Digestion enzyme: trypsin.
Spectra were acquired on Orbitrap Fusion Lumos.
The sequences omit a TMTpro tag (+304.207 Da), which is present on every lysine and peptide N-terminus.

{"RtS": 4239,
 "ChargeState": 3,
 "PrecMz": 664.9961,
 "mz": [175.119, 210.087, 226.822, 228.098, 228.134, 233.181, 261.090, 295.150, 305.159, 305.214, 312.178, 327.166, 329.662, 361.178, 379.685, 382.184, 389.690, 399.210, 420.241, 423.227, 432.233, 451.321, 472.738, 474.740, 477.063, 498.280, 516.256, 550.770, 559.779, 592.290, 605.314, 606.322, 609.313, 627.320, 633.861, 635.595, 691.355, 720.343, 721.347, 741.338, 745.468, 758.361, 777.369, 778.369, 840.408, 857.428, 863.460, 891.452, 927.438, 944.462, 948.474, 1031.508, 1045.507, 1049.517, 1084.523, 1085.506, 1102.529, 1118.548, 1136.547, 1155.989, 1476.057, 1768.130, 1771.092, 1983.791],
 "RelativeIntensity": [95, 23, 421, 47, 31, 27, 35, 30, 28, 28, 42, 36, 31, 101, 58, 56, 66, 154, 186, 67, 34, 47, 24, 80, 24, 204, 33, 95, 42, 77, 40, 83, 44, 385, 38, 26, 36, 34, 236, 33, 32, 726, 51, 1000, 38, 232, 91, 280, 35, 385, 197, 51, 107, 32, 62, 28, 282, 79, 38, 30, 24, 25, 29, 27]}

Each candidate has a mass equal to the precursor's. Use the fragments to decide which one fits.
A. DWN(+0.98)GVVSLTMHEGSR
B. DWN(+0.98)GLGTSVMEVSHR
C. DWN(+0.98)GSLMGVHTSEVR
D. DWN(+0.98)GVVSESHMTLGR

B = DWN(+0.98)GLGTSVMEVSHR. b and y ions matched to peaks: 5 for A, 20 for B, 5 for C and 5 for D.

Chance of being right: 0.99
Identified fragments:
175.119 → y1
228.134 → internal-GLG
261.090 → internal-ME
295.150 → y2-17
305.159 → y5-18^2+
305.214 → intact tag
312.178 → y2
379.685 → y6^2+
382.184 → y3-17
399.210 → y3
420.241 → b1
472.738 → y8^2+
498.280 → y4
606.322 → b2
609.313 → y5-18
627.320 → y5
721.347 → b3
741.338 → y6-17
758.361 → y6
778.369 → b4
840.408 → y7-17
857.428 → y7
863.460 → a5
891.452 → b5
927.438 → y8-17
944.462 → y8
948.474 → b6
1031.508 → b7-18
1045.507 → y9
1049.517 → b7
1084.523 → y10-18
1085.506 → y10-17
1102.529 → y10
1118.548 → b8-18
1136.547 → b8